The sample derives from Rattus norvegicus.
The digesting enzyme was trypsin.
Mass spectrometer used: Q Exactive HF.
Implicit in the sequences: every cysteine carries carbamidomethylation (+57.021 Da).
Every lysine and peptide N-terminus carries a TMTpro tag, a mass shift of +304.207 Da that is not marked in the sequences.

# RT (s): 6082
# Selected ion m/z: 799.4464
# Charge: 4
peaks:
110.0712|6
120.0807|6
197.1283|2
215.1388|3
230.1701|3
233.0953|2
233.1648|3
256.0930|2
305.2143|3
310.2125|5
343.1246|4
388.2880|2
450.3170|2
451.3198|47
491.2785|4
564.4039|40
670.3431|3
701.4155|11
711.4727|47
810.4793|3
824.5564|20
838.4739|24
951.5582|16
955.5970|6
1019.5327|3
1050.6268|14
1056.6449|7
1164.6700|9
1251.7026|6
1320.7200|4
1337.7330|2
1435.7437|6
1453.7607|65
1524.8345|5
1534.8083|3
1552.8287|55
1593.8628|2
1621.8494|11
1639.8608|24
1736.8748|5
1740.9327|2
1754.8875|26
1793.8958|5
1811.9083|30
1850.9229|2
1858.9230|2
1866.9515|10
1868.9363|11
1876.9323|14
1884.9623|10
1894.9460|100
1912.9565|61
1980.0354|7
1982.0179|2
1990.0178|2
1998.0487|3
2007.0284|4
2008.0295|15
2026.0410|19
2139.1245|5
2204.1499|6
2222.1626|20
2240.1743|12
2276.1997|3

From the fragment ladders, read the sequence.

Precursor m/z 799.4464 at 4+ works out to 3193.756 Da neutral mass.

y-ion series, C-terminus onward, starting at 19.018 (water plus a proton):
y1 451.3198: +432.3020 = K(+304.21)
y2 564.4039: +113.0841 = L/I
y3 711.4727: +147.0688 = F
y4 824.5564: +113.0837 = L/I
y5 955.5970: +131.0406 = M
y6 1056.6449: +101.0479 = T
From the last y ion to the intact peptide (MH+): 2138.12 = unidentified residues

b series, N-terminal residue first, counted from a proton (1.007):
b(n) 491.2785: +490.2712 = a gap that fits W, or A + D, or E + G, after taking off the terminal +304.21 (order open)
b(n) 701.4155: +210.1370 = a gap that fits L/I + P (order open)
b(n) 838.4739: +137.0584 = H
b(n) 951.5582: +113.0843 = L/I
b(n) 1050.6268: +99.0686 = V
b(n) 1164.6700: +114.0432 = N
b(n) 1251.7026: +87.0326 = S
b(n) 1453.7607: +202.0581 = a gap that fits A + M, or D + S (order open)
b(n) 1552.8287: +99.0680 = V
b(n) 1639.8608: +87.0321 = S
b(n) 1754.8875: +115.0267 = D
b(n) 1811.9083: +57.0208 = G
b(n) 1912.9565: +101.0482 = T
b(n) 2026.0410: +113.0845 = L/I
b(n) 2139.1245: +113.0835 = L/I
b(n) 2240.1743: +101.0498 = T

Putting the steps together: {490.2712}{210.1370}HLVNS{202.0581}VSDGTLLTMLFLK. This is not a full sequence. I and L are not distinguished.

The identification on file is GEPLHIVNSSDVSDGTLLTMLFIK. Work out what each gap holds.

Gap 490.2712 -> [+304.2071]-GE (490.271)
Gap 210.1370 -> PL (210.137)
Gap 202.0581 -> SD (202.059)
The peptide's calculated mass is 3193.755 Da.

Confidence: very strong
Identified fragments:
ion	m/z
immonium H	110.0712
immonium F	120.0807
internal TL-H2O	197.1283
internal TL	215.1388
internal TM	233.0953
intact tag	305.2143
y1	451.3198
b2	491.2785
y2	564.4039
b4	701.4155
y3	711.4727
a5	810.4793
y4	824.5564
b5	838.4739
b6	951.5582
y5	955.5970
b7	1050.6268
y6	1056.6449
b8	1164.6700
b9	1251.7026
b10-H2O	1320.7200
b11-H2O	1435.7437
b11	1453.7607
a12	1524.8345
b12-H2O	1534.8083
b12	1552.8287
b13-H2O	1621.8494
b13	1639.8608
b14-H2O	1736.8748
b14	1754.8875
b15-H2O	1793.8958
b15	1811.9083
a16	1884.9623
b16-H2O	1894.9460
b16	1912.9565
a17	1998.0487
b17-H2O	2008.0295
b17	2026.0410
b18	2139.1245
b19-H2O	2222.1626
b19	2240.1743